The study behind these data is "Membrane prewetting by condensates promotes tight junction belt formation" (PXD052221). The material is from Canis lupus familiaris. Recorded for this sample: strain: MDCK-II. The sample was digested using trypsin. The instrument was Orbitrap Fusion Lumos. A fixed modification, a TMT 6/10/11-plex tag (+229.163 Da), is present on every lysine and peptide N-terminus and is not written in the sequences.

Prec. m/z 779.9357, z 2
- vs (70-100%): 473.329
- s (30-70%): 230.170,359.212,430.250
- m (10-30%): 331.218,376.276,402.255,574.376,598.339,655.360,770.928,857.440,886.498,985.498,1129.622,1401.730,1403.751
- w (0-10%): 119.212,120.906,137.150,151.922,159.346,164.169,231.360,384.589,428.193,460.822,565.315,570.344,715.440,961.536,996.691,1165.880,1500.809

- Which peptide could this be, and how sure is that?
  EAPAGW[+15.9949]QTPK
Estimated confidence: fairly high

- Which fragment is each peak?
  intact tag 230.170; a1 331.218; b1 359.212; y1 376.276; a2 402.255; int PAGW[+15.9949] 428.193; b2 430.250; y2 473.329; y8++ 565.315; a4 570.344; y3 574.376; b4 598.339; b5 655.360; precursor-H2O++ 770.928; b6 857.440; y5-H2O 886.498; y6 961.536; b7 985.498; y8 1129.622

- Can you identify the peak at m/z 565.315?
  Ion y8++ is the peak at m/z 565.315: the last 8 residues (PAGWQTPK), charge 2+.